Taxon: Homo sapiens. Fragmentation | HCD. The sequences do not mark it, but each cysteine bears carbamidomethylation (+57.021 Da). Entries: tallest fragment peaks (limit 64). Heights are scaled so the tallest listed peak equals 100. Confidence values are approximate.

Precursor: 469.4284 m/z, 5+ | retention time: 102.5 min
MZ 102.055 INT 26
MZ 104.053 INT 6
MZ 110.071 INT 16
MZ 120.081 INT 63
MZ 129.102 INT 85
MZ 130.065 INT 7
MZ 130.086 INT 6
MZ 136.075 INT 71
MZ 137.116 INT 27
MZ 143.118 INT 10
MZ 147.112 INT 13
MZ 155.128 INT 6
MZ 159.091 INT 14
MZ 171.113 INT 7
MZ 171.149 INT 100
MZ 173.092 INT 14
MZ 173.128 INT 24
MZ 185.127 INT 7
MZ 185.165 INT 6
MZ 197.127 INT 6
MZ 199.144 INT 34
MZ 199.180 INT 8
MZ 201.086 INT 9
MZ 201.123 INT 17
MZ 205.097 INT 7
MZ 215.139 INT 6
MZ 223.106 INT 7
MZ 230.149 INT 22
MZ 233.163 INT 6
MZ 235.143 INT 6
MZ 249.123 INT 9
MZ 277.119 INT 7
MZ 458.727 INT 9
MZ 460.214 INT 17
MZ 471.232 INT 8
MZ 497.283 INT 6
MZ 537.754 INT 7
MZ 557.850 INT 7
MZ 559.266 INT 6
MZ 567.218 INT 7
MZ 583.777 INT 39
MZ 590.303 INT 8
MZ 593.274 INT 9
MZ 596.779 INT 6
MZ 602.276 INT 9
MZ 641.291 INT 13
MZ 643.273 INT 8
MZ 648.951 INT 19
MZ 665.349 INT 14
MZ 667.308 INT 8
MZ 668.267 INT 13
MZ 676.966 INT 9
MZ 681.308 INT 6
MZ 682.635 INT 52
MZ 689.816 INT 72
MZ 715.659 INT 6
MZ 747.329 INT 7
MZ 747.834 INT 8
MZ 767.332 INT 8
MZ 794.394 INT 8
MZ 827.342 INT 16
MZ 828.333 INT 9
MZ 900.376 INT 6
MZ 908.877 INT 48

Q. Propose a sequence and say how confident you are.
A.
#1 VVVTKYCDPDSYHRRDFW [0.99]

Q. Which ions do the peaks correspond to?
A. a(2) 171.149, y(10)^2 689.816, imm. Y 136.075, imm. F 120.081, y(15)^3 682.635, y(13)^2 908.877, y(8)^2 583.777, b(2) 199.144, internal VT-28 173.128, internal TK 230.149, y(14)^3 648.951, y(10)^3 460.214, internal VT 201.123, imm. H 110.071, y(12)^2 827.342, imm. W 159.091, y(9)^2 641.291, y(6)^2 458.727, y(11)^2 M+1 747.834, internal KYCD 567.218, y(11)^2 747.329, y(1) 205.097, y(16)^3 715.659, y(10)-17^2 681.308